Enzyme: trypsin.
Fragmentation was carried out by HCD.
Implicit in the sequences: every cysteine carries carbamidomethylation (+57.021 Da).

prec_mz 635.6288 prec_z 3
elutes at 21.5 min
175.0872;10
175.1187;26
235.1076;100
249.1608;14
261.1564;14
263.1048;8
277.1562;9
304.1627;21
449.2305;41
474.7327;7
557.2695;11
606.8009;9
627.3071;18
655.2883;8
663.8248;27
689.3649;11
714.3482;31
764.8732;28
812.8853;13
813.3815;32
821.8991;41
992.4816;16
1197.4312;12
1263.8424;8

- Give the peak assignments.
  235.11,a2
449.23,y7++
821.90,y14++
813.38,y14-NH3++
714.35,y12++
764.87,y13++
663.82,y11++
175.12,y1
304.16,y2
627.31,y5
812.89,y14-H2O++
557.27,y9++
606.80,y10++
263.10,b2

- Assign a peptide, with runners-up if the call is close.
  * DFNTTNVTDNRPPEER | 99%

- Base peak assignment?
  Assignment for m/z 235.1076: a2, i.e. the first 2 residues (DF), charge 1+, minus CO.

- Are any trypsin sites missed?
  No missed cleavages.